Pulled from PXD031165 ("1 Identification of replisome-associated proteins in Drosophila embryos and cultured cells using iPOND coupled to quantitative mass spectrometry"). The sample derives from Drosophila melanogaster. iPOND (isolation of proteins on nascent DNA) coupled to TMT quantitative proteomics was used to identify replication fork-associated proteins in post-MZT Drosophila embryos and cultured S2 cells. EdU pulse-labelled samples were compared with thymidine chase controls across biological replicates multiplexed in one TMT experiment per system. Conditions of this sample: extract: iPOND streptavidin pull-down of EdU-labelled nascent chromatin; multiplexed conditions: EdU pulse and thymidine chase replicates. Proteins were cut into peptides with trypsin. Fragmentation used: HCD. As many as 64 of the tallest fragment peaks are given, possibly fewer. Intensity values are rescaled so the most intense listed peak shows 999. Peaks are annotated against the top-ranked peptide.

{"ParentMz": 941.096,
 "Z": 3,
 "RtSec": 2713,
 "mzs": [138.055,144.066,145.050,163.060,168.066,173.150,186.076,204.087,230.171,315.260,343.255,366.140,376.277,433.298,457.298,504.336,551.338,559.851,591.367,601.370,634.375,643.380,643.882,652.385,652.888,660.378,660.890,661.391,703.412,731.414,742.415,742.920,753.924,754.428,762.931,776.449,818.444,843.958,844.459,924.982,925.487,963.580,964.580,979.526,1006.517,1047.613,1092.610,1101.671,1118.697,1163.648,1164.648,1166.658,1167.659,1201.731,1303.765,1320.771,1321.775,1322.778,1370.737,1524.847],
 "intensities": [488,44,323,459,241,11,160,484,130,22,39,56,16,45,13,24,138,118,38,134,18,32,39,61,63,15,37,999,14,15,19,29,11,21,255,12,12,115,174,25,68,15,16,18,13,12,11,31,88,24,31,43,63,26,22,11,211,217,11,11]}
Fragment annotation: 376.277 y1, 433.298 y2, 504.336 y3, 591.367 y4, 776.449 y6, 343.255 b1, 457.298 b2, 315.260 a1, 138.055 ox HexNAc fragment, 144.066 ox HexNAc fragment, 168.066 ox HexNAc-2H2O, 186.076 ox HexNAc-H2O, 204.087 ox HexNAc, 366.140 ox HexHexNAc, 559.851 Y0^2, 661.391 Y1^2, 762.931 Y2^2, 843.958 Y3^2, 924.982 Y4^2, 1118.697 Y0, 1321.775 Y1, 1524.847 Y2, 230.171 cleaved tag, 844.459 Y3^2 M+1, 1322.778 Y1 M+1
Peptide: [TMT6plex]-LN[Glycan:HexNAc2Hex8]ASAGK[TMT6plex]
Estimated confidence: 90%
PTMs: a TMT 6/10/11-plex tag on the N-terminus, an N-glycan of composition HexNAc2Hex8 on N2 and a TMT 6/10/11-plex tag on K7; Chemical formula: C107[13C]8H195N13[15N]2O64; Theoretical neutral mass: 2820.2674 Da; Explained intensity: 68%; Observed mass: 2820.266 Da